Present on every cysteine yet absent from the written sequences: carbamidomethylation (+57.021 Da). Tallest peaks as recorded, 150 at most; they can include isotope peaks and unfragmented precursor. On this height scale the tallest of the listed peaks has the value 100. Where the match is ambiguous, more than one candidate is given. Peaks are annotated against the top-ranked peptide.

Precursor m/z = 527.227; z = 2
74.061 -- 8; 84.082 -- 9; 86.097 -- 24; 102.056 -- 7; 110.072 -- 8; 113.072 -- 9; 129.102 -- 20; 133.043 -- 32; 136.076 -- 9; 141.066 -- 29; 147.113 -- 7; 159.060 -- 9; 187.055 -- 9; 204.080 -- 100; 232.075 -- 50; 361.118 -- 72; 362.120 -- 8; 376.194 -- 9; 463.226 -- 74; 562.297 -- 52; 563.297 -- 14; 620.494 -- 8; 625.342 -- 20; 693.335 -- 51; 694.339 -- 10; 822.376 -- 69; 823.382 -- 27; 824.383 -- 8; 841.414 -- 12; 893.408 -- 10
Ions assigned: y3+ +NSR at 376.194; y4+ +S at 463.226; y5+ +V at 562.297; y6+ +M at 693.335; y7+ +E at 822.376; y8+ +A at 893.408; b2+ +CA at 232.075; b3+ +E at 361.118; a1+ at 133.043; a2+ at 204.080; immonium E at 102.056; b3+ iso1 at 362.120; y5+ iso1 at 563.297; y6+ iso1 at 694.339; y7+ iso1 at 823.382; y7+ iso2 at 824.383
What it could be:
  CAEMVSNSR: 0.99
Formula: C39H68N14O16S2 | Bond coverage: 6 of 8 | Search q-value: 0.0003 | Species: Mus musculus | Observed mass: 1052.439 Da | Order not shown by the fragments: N7-R9

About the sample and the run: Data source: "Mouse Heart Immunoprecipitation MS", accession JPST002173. Biological source: Mus musculus. The study asks how the chaperone HSC70 coordinates the COP9 signalosome and SCF ubiquitin ligase activities. Endogenous HSC70 was immunoprecipitated from unstressed mouse heart tissue, with non-specific rabbit IgG as the negative control, and the co-precipitated proteins were identified by mass spectrometry. For digestion, trypsin was used. For these measurements the instrument was Q Exactive.